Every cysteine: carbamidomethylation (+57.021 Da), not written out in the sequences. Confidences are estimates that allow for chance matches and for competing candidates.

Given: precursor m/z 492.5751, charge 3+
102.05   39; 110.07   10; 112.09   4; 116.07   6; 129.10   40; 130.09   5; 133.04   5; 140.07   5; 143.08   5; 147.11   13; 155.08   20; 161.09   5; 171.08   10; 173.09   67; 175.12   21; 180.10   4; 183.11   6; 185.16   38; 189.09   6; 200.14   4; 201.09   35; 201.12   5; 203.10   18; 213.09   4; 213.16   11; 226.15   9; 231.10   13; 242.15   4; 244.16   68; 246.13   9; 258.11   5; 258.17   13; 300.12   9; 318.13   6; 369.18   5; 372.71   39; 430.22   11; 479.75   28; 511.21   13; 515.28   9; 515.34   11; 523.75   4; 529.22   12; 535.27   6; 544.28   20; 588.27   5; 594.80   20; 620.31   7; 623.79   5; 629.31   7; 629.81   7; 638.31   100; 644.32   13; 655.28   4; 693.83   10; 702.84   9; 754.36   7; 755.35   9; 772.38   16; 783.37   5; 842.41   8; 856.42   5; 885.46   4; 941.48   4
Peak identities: 175.12 y1+ +R, 515.34 y4+ +LAR, 258.17 y4++, 372.71 y6++ +ND, 430.22 y7++ +D, 479.75 y8++ +V, 544.28 y9++ +E, 594.80 y10++ +T, 638.31 y11++ +S, 702.84 y12++ +E, 201.09 b2+ +AE, 842.41 y7-NH3+, 941.48 y8-NH3+, 535.27 y9-H2O++, 629.31 y11-H2O++, 629.81 y11-NH3++, 693.83 y12-H2O++, 173.09 a2+, 161.09 int. ST-CO, 171.08 int. ST-H2O, 189.09 int. ST, 203.10 int. TE-CO, 213.09 int. TE-H2O, 231.10 int. TE, 300.12 int. EST-H2O, 318.13 int. EST, 102.05 imm E, 112.09 imm R-NH3
Putative IDs: {"AESTEVDNDLARR": "confident"}
Modified residues: none
Molecular formula: C58H98N20O25
Monoisotopic mass: 1474.7012 Da
Error: +1.5 ppm
Share of listed intensity explained: 57%
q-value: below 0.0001
Protein: Annexin (LOC115592787, A0A671XRZ8)
Protein positions: 189-201
Species: Sparus aurata
Observed mass: 1474.703 Da
Order not fixed by the main ion series: N8-D9, L10-R12

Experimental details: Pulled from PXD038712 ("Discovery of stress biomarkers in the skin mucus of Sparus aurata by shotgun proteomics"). The sample was obtained from Sparus aurata. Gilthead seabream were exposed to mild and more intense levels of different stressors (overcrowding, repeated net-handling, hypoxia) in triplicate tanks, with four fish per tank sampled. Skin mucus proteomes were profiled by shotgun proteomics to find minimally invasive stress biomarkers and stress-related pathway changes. Protein digestion was performed with trypsin. Recorded on Q Exactive.